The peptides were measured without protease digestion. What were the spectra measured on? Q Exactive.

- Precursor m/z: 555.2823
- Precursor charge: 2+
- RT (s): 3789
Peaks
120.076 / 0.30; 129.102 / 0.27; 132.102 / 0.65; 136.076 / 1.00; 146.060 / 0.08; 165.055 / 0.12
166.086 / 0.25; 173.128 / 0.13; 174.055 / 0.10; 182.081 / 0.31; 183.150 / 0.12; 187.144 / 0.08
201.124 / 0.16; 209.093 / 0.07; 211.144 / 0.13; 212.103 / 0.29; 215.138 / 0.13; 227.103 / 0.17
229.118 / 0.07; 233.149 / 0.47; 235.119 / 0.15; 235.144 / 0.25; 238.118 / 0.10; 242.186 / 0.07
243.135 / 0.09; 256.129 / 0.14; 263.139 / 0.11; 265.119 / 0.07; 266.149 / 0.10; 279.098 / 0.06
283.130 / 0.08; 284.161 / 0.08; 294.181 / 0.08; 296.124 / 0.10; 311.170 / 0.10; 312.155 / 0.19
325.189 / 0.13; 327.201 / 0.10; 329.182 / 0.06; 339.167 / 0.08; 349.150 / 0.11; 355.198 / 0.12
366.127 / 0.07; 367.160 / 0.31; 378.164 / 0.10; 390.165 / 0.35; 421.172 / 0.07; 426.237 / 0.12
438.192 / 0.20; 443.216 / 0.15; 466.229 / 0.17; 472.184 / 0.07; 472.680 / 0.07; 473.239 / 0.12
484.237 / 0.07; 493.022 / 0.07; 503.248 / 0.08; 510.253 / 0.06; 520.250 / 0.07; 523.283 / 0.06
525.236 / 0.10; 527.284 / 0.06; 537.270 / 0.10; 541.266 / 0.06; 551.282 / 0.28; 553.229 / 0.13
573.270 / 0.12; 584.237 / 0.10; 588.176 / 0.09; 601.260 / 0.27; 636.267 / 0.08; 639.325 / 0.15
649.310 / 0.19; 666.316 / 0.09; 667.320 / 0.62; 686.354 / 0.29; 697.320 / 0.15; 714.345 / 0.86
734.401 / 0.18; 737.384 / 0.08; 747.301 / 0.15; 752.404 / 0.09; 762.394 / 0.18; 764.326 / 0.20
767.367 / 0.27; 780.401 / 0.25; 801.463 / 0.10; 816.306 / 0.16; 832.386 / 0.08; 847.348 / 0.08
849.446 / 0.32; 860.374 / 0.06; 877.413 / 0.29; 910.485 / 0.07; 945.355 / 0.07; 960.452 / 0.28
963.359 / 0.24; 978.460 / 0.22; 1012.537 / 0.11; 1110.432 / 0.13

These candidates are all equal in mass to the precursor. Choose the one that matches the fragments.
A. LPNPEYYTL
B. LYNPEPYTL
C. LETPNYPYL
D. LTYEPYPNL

A
b and y ion matches: 8 for A, 5 for B, 3 for C and 4 for D.

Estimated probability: 99%
Peak labels:
136.076,imm(Y)
714.345,b6
132.102,y1
233.149,y2
390.165,PEY internal
877.413,b7
686.354,a6
551.282,b5
960.452,b8-H2O
601.260,PNPEY internal
767.367,y6-H2O
978.460,b8
764.326,PNPEYY internal
697.320,b6-NH3
215.138,y2-H2O
211.144,b2
553.229,PEYY internal
325.189,b3
183.150,a2
860.374,b7-NH3
541.266,y4-H2O